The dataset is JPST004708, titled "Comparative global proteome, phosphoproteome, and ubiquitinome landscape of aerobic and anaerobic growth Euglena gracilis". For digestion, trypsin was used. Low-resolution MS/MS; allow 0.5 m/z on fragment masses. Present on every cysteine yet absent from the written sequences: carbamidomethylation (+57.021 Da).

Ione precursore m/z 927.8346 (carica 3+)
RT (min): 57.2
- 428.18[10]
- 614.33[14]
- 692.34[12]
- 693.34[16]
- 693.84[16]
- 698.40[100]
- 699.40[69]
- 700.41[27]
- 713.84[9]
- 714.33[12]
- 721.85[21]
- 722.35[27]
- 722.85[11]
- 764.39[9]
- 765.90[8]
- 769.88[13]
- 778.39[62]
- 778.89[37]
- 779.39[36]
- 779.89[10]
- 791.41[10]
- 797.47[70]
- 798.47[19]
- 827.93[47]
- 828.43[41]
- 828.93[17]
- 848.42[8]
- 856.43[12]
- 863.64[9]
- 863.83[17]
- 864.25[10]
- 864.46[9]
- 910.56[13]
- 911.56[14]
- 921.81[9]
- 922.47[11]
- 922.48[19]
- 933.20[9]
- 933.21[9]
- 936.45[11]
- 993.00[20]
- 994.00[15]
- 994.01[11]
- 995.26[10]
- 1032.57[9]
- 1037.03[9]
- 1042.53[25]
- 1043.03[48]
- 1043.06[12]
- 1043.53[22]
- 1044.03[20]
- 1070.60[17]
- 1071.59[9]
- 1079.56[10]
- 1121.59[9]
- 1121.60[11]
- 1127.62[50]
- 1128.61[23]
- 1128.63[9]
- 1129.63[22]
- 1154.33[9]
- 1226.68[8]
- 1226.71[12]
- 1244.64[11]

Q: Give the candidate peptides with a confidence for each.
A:
1) QGEIINGRWAM(+15.99)LGIVGCIVPELLAR | 0.99

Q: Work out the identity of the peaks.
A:
428.18,b4
693.34,b12²⁺
698.40,y6
721.85,b13²⁺
778.39,b14²⁺
797.47,y7
798.47,y7 iso1
827.93,b15²⁺
856.43,b16²⁺
864.46,y16²⁺
910.56,y8
936.45,b17²⁺
993.00,b18²⁺
1043.03,b19²⁺
1070.60,y9
1071.59,y9 iso1
1127.62,y10
1128.61,y10 iso1
1226.71,y11

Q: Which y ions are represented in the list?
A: y6, y7, y8, y9, y10, y11 and y16.

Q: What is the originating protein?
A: Chloroplast light-harvesting complex II protein Lhcbm3 (A4QPH9), residues 151 to 175.

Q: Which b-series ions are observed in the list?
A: b4, b12, b13, b14, b15, b16, b17, b18 and b19.

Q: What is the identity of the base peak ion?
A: For m/z 698.40, the assignment is y6: the last 6 residues (PELLAR), charge 1+.